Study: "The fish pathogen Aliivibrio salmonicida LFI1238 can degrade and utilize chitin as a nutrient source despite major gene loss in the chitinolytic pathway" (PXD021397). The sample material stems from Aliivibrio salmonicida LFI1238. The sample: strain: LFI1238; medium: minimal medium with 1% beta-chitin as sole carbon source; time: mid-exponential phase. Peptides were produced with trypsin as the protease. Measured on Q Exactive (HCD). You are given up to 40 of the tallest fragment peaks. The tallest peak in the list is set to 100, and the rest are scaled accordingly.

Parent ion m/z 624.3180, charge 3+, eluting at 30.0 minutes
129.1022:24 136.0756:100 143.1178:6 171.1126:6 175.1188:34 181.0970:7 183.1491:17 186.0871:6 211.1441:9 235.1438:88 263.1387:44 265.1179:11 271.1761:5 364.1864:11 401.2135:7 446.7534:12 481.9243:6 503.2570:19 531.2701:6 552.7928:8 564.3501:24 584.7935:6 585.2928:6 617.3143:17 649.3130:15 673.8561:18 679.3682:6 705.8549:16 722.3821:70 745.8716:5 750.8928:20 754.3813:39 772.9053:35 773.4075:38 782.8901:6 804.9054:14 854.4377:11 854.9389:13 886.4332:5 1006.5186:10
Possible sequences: {"VYTPLEM[Oxidation]EGRDIYIR": "99%"}
Theoretical neutral mass: 1869.9295 Da
Error: +1.4 ppm
Explained intensity: 86%
Source protein: Mono-heme cytochrome c (fixO, B6ELT1)
Taxon: Aliivibrio salmonicida
Neutral mass: 1869.932 Da
Order not shown by the fragments: M7-E8, G9-D11, I12-I14
Annotated peaks:
| m/z | ion |
|---|---|
| 136.0756 | imm. Y |
| 175.1188 | y1 |
| 183.1491 | int. PL-CO |
| 211.1441 | int. PL |
| 235.1438 | a2 |
| 263.1387 | b2 |
| 265.1179 | int. YT |
| 271.1761 | y2-NH3 |
| 364.1864 | b3 |
| 446.7534 | y7²⁺ |
| 503.2570 | y12³⁺ |
| 552.7928 | y9-CH4SO²⁺ |
| 564.3501 | y4 |
| 584.7935 | y9²⁺ |
| 585.2928 | y9²⁺ isotope |
| 617.3143 | y10-CH4SO²⁺ |
| 649.3130 | y10²⁺ |
| 673.8561 | y11-CH4SO²⁺ |
| 705.8549 | y11²⁺ |
| 722.3821 | y12-CH4SO²⁺ |
| 745.8716 | y12-NH3²⁺ |
| 754.3813 | y12²⁺ |
| 772.9053 | y13-CH4SO²⁺ |
| 773.4075 | y13-CH4SO²⁺ isotope |
| 804.9054 | y13²⁺ |
| 854.4377 | y14-CH4SO²⁺ |
| 854.9389 | y14-CH4SO²⁺ isotope |
| 886.4332 | y14²⁺ |